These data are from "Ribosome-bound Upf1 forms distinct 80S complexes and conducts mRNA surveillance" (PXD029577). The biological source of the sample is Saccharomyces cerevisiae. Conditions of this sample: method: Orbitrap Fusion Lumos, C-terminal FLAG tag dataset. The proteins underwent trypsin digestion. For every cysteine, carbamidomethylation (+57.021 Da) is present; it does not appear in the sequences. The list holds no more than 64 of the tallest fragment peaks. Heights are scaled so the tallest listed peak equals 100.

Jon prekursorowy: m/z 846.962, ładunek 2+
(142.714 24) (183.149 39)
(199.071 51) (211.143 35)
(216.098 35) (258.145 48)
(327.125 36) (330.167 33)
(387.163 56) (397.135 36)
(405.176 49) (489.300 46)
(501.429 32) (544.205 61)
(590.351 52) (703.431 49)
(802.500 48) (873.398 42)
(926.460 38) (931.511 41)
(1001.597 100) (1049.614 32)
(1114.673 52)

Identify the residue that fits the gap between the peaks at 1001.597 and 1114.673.
With a residue mass of 113.084, leucine or isoleucine (L/I) matches the gap of 113.076.

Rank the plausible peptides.
#1 QSESFLAQVLTTIQK, 99%

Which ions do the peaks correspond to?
[(489.300, "y4"), (590.351, "y5 +T"), (703.431, "y6 +L"), (802.500, "y7 +V"), (1001.597, "y9 +AQ"), (1114.673, "y10 +L"), (216.098, "b2 +QS"), (258.145, "y2-NH3"), (199.071, "b2-NH3"), (327.125, "b3-H2O"), (873.398, "b8-H2O")]

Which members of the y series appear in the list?
y4, y5, y6, y7, y9 and y10.

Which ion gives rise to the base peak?
Peak at m/z 1001.597, assigned y9: the last 9 residues (AQVLTTIQK), charge 1+.

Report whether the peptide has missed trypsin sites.
It has none.

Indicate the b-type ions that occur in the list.
b2.